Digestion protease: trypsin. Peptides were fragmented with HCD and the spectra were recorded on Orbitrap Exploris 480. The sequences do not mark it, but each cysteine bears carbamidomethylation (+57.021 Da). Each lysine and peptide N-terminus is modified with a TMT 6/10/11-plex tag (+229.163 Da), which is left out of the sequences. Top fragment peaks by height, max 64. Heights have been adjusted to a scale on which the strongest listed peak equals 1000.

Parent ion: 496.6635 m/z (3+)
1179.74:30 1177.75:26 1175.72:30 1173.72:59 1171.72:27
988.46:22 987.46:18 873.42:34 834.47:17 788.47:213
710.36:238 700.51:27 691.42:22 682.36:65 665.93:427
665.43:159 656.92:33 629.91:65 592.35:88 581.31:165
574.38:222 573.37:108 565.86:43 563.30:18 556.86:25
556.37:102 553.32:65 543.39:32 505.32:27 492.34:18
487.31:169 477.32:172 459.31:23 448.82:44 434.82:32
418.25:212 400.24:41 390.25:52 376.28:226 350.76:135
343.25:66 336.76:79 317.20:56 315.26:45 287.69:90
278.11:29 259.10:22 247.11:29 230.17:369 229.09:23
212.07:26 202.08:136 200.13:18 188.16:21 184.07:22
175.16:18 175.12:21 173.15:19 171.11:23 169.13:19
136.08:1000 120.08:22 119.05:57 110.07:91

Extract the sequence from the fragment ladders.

Given a precursor m/z of 496.6635 and a charge of 3+, the neutral mass equals 1486.969 Da.

Start at 19.018 (water plus a proton) and follow the y series from the C-terminus:
y1 376.28: +357.26 = K(+229.16)
y2 505.32: +129.04 = E
y3 592.35: +87.03 = S
y4 691.42: +99.07 = V
y5 788.47: +97.05 = P
Step from the final y ion to the whole peptide (MH+): 699.51 = possibly K(+229.16) + L/I, after taking off the terminal +229.16 (order not shown)

Reading from the N-terminal end, the b series starts at a proton (1.007):
b1 343.25: +342.24 = L/I with the terminal +229.16
b2 700.51: +357.26 = K(+229.16)

The peptide assignment is LKPVSEK, for which the calculated mass is 1486.969 Da. The ladders do not distinguish L from I.

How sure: 99%
Matched peaks: 230.17 cleaved tag | 315.26 a1 | 343.25 b1 | 350.76 b2++ | 376.28 y1 | 448.82 b4++ | 487.31 y2-H2O | 492.34 b5++ | 505.32 y2 | 556.86 b6++ | 573.37 y6++ | 592.35 y3 | 691.42 y4 | 700.51 b2 | 788.47 y5